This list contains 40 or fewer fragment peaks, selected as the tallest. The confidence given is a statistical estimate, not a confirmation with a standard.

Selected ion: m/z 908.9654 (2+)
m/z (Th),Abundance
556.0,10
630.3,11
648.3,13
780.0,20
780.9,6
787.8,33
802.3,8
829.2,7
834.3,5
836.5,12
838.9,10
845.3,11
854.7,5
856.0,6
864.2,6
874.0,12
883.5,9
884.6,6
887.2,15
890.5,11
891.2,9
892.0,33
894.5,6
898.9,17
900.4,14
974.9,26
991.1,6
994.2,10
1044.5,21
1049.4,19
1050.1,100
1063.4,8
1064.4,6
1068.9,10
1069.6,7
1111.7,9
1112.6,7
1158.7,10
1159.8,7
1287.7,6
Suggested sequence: C(cam)KQLEEEQQALQK(cam)K, 30%
Neutral mass: 1815.916 Da
Marked peaks: [(1158.7, "y9"), (1287.7, "y10"), (829.2, "y13^2"), (883.5, "y7-NH3"), (884.6, "y7-NH3+i"), (1159.8, "y9+i")]

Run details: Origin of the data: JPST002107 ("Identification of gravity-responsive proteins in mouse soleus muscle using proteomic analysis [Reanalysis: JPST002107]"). This sample is of Mus musculus origin. Conditions of this sample: strain: C57BL/6J; material: soleus muscle; treatment: hindlimb unloading. The peptides result from digestion with trypsin. These spectra were measured on LTQ Orbitrap Elite. Fragment tolerance: 0.5 m/z.